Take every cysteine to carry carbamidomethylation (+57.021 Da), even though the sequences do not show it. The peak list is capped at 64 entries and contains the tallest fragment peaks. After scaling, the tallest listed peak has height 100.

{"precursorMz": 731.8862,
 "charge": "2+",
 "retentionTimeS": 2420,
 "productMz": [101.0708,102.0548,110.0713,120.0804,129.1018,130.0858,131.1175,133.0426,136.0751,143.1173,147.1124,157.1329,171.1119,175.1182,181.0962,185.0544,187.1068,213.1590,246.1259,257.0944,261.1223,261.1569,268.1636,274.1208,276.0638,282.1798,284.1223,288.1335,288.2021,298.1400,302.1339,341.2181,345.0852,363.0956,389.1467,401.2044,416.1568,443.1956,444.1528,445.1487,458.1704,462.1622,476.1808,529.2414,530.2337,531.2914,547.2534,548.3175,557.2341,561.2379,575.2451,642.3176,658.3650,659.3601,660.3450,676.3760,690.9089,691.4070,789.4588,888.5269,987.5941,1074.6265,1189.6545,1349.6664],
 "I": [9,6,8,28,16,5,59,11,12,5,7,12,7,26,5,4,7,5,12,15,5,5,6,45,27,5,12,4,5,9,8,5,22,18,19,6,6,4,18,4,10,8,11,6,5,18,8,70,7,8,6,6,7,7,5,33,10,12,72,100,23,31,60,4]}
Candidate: LCDSVVLQPYLR
Conf.: 0.99
Other possibilities: n/a
Molecular formula: C65H107N17O19S
Calculated mass: 1461.7650 Da
Explained intensity: 70%
Bond coverage: 9 of 11
From protein: E3 ubiquitin-protein ligase UBR5 (UBR5, O95071)
Organism: Homo sapiens
Order taken from the database: L1-C2, P9-Y10
Explained peaks: 888.53 [y_7] | 789.46 [y_6] | 548.32 [y_4] | 1189.65 [y_10] | 274.12 [b_2] | 676.38 [y_5] | 1074.63 [y_9] | 276.06 [internal CD] | 175.12 [y_1] | 987.59 [y_8] | 345.09 [internal CDS-H2O] | 389.15 [b_3] | 363.10 [internal CDS] | 531.29 [y_4-NH3] | 246.13 [a_2] | 284.12 [internal DSV-H2O] | 136.08 [imm Y] | 133.04 [imm C(cam)] | 476.18 [b_4] | 458.17 [b_4-H2O] | 101.07 [imm Q] | 547.25 [a_5] | 302.13 [internal DSV] | 462.16 [internal CDSV] | 187.11 [internal SV] | 557.23 [b_5-H2O] | 401.20 [internal DSVV] | 575.25 [b_5] | 261.12 [internal PY] | 213.16 [internal VL] | 341.22 [internal VLQ] | 288.20 [y_2]

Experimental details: The sample under study is from Homo sapiens. Sample details: run type: fraction series; strain: HCCLM3; material: cells; health: hepatocellular carcinoma; method: Q Exactive, data-dependent LC-MS/MS. Fragmentation = HCD.